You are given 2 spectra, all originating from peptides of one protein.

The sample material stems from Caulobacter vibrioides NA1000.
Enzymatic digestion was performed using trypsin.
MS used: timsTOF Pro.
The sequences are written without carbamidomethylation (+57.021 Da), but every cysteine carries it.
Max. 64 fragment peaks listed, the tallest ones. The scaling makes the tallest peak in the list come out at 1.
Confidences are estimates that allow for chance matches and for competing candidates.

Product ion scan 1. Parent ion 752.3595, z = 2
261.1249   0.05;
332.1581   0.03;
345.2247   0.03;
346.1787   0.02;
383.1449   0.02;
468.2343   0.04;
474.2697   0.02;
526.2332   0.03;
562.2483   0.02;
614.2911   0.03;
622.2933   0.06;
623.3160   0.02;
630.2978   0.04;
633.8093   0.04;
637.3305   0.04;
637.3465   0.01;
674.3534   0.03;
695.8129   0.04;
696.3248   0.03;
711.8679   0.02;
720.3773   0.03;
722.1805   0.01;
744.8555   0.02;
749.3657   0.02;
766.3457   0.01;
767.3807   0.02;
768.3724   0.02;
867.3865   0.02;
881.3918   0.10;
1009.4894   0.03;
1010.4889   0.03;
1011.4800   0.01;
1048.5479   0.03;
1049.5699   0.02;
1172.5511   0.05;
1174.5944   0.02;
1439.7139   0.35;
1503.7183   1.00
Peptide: LM[Oxidation]AYKDEYEVAR
Estimated confidence: 99%
Other possibilities: nothing close
Identified fragments: 261.1249 [b(2)] | 332.1581 [b(3)] | 345.2247 [y(3)] | 474.2697 [y(4)] | 622.2933 [y(10)++] | 623.3160 [b(5)] | 637.3305 [y(5)] | 695.8129 [y(11)++] | 867.3865 [b(7)] | 881.3918 [y(7)] | 1009.4894 [y(8)] | 1010.4889 [y(8) isotope] | 1172.5511 [y(9)]

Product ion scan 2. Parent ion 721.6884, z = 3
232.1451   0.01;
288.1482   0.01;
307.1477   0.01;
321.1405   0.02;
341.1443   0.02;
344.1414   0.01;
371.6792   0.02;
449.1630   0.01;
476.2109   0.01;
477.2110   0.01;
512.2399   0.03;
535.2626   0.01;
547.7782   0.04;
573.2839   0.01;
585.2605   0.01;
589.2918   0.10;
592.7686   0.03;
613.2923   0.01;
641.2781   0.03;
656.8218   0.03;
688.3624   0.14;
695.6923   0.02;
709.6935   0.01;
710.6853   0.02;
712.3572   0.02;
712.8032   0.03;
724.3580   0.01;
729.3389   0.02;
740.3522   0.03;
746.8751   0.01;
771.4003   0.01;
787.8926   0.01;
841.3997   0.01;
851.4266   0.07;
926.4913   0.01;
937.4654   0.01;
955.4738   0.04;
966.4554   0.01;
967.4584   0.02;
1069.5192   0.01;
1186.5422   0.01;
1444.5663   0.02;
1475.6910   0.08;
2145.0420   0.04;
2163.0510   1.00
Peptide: MRHSEVTLDDKYVLEDGR
Estimated confidence: 99%
Other possibilities: nothing close
Identified fragments: 288.1482 [b(2)] | 321.1405 [b(5)++] | 476.2109 [y(4)] | 512.2399 [b(4)] | 535.2626 [b(9)++] | 547.7782 [y(9)++] | 589.2918 [y(5)] | 592.7686 [b(10)++] | 613.2923 [a(5)] | 641.2781 [b(5)] | 656.8218 [b(11)++] | 688.3624 [y(6)] | 712.3572 [y(12)++] | 729.3389 [b(12)-H2O++] | 740.3522 [b(6)] | 787.8926 [b(13)++] | 841.3997 [b(7)] | 851.4266 [y(7)] | 937.4654 [b(8)-NH3] | 966.4554 [b(16)++] | 1069.5192 [b(9)] | 1475.6910 [b(12)] | 2163.0510 [p]

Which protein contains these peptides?
2-oxoacid ferredoxin oxidoreductase Vor (vor, A0A0H3CCR2).

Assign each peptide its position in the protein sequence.
MRHSEVTLDDKYVLEDGR (1-18), LMAYKDEYEVAR (994-1005).

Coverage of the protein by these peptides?
They cover 3% of the protein, 30 of its 1146 residues.